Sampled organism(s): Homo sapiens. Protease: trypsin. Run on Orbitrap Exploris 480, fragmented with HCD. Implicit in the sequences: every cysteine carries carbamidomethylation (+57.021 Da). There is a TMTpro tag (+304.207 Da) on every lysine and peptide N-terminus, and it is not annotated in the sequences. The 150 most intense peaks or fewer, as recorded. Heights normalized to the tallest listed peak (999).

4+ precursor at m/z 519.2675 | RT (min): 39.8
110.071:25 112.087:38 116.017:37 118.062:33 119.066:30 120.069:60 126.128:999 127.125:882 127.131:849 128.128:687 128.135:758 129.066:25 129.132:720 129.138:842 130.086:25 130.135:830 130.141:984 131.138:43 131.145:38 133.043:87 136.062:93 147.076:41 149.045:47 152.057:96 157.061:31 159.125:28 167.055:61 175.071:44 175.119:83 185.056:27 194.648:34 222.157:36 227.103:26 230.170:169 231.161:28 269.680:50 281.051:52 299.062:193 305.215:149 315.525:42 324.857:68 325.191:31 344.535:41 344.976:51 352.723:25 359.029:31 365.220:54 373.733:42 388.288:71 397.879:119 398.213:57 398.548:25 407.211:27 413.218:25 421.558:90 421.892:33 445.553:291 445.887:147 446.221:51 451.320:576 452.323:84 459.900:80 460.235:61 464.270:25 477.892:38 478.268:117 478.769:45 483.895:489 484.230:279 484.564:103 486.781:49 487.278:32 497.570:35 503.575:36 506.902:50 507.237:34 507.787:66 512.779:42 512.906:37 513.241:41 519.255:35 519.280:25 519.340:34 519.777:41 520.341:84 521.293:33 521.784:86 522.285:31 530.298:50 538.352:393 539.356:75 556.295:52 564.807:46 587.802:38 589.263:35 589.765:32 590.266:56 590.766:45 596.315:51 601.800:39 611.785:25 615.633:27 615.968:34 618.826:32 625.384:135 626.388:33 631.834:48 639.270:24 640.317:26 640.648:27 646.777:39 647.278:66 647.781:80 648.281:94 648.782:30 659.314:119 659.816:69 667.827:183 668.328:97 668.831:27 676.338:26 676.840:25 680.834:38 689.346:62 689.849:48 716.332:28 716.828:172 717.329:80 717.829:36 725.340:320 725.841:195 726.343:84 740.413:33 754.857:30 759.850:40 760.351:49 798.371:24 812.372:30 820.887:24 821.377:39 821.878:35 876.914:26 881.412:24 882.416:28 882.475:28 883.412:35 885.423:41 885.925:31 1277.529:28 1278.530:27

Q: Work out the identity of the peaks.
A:
451.320  y1 +K
538.352  y2 +S
269.680  y2++
625.384  y3 +S
740.413  y4 +D
231.161  b1++ +R
373.733  b3++ +ER
486.781  b5++ +PE
324.857  b5+++
530.298  b6++ +S
407.211  b7+++ +C
667.827  b8++ +D
445.553  b8+++
725.340  b9++ +D
483.895  b9+++
512.906  b10+++ +S
812.372  b11++ +S
520.341  y2-H2O
798.371  y11-H2O++
365.220  b3-NH3++
478.268  b5-NH3++
521.293  b6-H2O++
521.784  b6-NH3++
601.800  b7-NH3++
659.314  b8-NH3++
716.332  b9-H2O++
716.828  b9-NH3++
759.850  b10-H2O++
147.076  internal-SS-CO
157.061  internal-SS-H2O
175.071  internal-SS
227.103  internal-PE
112.087  imm R-NH3
133.043  imm C(cam)
305.215  intact tag
126.128  tag reporter
127.125  tag reporter
127.131  tag reporter
128.128  tag reporter
128.135  tag reporter
129.132  tag reporter
129.138  tag reporter
130.135  tag reporter
130.141  tag reporter
131.138  tag reporter
131.145  tag reporter
325.191  b5+++ isotope
445.887  b8+++ isotope
446.221  b8+++ 2nd isotope
452.323  y1 isotope
478.769  b5-NH3++ isotope
484.230  b9+++ isotope
484.564  b9+++ 2nd isotope
487.278  b5++ isotope
513.241  b10+++ isotope
522.285  b6-NH3++ isotope
539.356  y2 isotope
626.388  y3 isotope
659.816  b8-NH3++ isotope
668.328  b8++ isotope
668.831  b8++ 2nd isotope
717.329  b9-NH3++ isotope
717.829  b9-NH3++ 2nd isotope
725.841  b9++ isotope
726.343  b9++ 2nd isotope
760.351  b10-H2O++ isotope

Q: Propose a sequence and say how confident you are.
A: RERPESCDDSSK
Reliability: near certain